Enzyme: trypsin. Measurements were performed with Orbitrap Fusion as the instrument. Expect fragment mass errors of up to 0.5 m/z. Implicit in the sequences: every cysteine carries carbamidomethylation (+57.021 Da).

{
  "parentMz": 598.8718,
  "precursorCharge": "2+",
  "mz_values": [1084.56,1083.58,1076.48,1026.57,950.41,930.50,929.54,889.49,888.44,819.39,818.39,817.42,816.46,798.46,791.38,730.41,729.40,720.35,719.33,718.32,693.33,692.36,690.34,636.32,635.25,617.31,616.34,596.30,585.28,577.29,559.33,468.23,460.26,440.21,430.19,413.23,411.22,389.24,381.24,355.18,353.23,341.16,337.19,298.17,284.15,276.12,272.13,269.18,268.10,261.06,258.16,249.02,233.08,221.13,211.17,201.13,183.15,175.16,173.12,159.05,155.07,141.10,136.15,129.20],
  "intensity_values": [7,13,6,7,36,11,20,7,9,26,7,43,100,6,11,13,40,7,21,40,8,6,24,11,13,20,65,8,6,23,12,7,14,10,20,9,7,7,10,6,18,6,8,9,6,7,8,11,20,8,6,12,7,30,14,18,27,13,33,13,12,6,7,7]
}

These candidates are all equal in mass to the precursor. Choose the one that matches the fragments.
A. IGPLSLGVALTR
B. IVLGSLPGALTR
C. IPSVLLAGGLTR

A.

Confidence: 0.99
Annotation:
m/z 816.46: y8
m/z 616.34: y6
m/z 817.42: y8 M+1
m/z 729.40: y7
m/z 268.10: b3
m/z 929.54: y9
m/z 617.31: y6 M+1
m/z 353.23: a4
m/z 460.26: y4
m/z 1083.58: y11
m/z 730.41: y7 M+1
m/z 175.16: y1
m/z 559.33: y5
m/z 930.50: y9 M+1
m/z 381.24: b4
m/z 440.21: a5
m/z 468.23: b5
m/z 1026.57: y10
m/z 389.24: y3
m/z 1084.56: y11 M+1
m/z 276.12: y2
m/z 258.16: y2-H2O
m/z 798.46: y8-H2O